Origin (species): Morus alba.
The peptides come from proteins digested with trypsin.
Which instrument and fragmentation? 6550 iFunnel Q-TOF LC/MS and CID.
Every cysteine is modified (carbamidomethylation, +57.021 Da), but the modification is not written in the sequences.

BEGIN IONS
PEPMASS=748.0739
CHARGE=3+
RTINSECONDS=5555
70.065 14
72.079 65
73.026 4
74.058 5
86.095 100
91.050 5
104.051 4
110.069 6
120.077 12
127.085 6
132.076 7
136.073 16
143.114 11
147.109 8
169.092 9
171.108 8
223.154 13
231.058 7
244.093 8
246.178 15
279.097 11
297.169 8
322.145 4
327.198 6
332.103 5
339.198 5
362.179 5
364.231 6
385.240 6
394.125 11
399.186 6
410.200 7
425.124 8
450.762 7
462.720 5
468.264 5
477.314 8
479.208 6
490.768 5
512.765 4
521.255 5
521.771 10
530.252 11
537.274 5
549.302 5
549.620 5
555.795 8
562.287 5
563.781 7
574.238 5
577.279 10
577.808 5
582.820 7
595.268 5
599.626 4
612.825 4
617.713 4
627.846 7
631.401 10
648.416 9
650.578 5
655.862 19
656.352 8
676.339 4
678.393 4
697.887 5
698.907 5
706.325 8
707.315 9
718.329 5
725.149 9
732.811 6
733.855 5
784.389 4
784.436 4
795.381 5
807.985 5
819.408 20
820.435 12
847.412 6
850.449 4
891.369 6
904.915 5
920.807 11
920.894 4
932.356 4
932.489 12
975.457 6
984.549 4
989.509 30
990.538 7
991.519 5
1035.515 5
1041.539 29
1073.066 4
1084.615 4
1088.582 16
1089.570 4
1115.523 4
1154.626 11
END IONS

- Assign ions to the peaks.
  246.178: y(2) +VK; 577.279: y(5) +TDD; 706.325: y(6) +E; 819.408: y(7) +L; 932.489: y(8) +I; 989.509: y(9) +G; 1088.582: y(10) +V; 364.231: b(3) +HLI; 477.314: b(4) +L; 648.416: b(5) +K(carb); 1041.539: b(8) +YDD; 1154.626: b(9) +I; 577.808: b(9)^2+; 655.862: b(11)^2+ +VG; 631.401: b(5)-NH3; 512.765: b(8)-NH3^2+; 223.154: a(2); 231.058: internal DD; 279.097: internal YD; 394.125: internal YDD; 72.079: imm V; 86.095: imm L/I; 110.069: imm H; 136.073: imm Y

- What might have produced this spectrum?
  HLILK(carb)YDDIVGILETDDVK, strong

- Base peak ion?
  It is imm L/I at m/z 86.095: the immonium ion of leucine or isoleucine.

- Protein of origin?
  20 kDa chaperonin, chloroplastic (L484_004086, W9R4V1, Morus notabilis), residues 142 to 160.

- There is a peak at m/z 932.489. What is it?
  You are looking at y(8) at m/z 932.489, which corresponds to the last 8 residues (ILETDDVK), charge 1+.

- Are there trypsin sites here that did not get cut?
  None present.